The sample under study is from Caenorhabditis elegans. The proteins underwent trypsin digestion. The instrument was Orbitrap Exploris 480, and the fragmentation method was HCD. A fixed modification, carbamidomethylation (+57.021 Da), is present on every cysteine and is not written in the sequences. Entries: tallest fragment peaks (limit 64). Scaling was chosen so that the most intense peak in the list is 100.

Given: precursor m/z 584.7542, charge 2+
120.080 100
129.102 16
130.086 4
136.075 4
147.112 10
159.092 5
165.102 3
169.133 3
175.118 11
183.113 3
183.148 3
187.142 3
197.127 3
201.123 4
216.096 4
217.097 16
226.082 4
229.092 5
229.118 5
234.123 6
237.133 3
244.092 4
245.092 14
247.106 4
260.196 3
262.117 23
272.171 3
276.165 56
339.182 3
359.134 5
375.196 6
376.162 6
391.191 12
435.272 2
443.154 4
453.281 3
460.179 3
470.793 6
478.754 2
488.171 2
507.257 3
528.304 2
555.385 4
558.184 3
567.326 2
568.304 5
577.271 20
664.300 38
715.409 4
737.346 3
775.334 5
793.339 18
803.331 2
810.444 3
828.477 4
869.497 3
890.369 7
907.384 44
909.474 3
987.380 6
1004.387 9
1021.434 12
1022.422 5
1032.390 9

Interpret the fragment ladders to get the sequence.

The precursor ion (m/z 584.7542, charge 2+) has a neutral mass of 1167.494 Da.

y ladder, read from the C-terminal end, beginning with water plus a proton (19.018):
y1 175.118: +156.100 = R
y2 276.165: +101.047 = T
y3 391.191: +115.026 = D
y4 577.271: +186.080 = W
y5 664.300: +87.029 = S
y6 793.339: +129.039 = E
y7 907.384: +114.045 = N
y8 1021.434: +114.050 = N
From the last y ion to the whole peptide (MH+): 147.07 = F

We read the b series from the N-terminus, starting from a proton (1.007):
b2 262.117: +261.110 = a gap that could be F + N
b3 376.162: +114.045 = N

The match is the peptide FNNESWDTR. Its calculated mass is 1167.495 Da.

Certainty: 99%
Peak annotations:
120.080  immonium F
159.092  immonium W
175.118  y1
216.096  internal-NE-CO
226.082  internal-NE-H2O
229.092  internal-NN
234.123  a2
244.092  internal-NE
245.092  b2-NH3
262.117  b2
276.165  y2
359.134  b3-NH3
376.162  b3
391.191  y3
488.171  b4-NH3
577.271  y4
664.300  y5
775.334  y6-H2O
793.339  y6
890.369  y7-NH3
907.384  y7
1021.434  y8